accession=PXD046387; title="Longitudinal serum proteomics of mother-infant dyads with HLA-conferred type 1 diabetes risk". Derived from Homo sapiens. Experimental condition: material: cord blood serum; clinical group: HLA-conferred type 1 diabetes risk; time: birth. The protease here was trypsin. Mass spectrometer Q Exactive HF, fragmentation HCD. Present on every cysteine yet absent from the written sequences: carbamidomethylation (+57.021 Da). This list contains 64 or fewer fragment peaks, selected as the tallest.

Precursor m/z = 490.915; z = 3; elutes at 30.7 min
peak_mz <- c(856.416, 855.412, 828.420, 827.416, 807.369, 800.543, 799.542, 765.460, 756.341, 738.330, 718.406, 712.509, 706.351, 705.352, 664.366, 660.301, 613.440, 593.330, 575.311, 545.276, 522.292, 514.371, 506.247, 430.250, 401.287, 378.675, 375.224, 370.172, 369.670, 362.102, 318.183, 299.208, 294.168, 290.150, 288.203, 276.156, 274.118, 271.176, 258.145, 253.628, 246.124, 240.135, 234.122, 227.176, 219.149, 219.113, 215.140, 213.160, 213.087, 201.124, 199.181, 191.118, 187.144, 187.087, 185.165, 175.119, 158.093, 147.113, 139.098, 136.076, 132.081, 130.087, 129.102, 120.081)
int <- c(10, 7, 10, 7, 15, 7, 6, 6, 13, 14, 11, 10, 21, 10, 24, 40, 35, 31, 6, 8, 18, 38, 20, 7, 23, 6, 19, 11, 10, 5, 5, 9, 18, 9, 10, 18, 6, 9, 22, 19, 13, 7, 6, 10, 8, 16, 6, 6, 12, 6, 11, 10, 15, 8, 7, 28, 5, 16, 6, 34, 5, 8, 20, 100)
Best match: KAVMDDFAAFVEK 99%
Mods: none
Elemental formula: C67H103N15O20S
Share of listed intensity explained: 40%
Bonds covered: 10 of 12
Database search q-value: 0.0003
Protein: Albumin (ALB, P02768)
Neutral mass: 1469.723 Da
Order not shown by the fragments: K1-V3
Fragment annotation: 120.081 [F immonium], 660.301 [b6], 593.330 [y5], 664.366 [y6], 258.145 [y2-H2O], 129.102 [y1-H2O], 375.224 [y3], 276.156 [y2], 522.292 [y4], 147.113 [y1], 807.369 [b7], 290.150 [int(FAA)], 299.208 [b3], 130.087 [y1-NH3], 545.276 [b5], 430.250 [b4], 318.183 [int(AFV)], 362.102 [int(MDD)]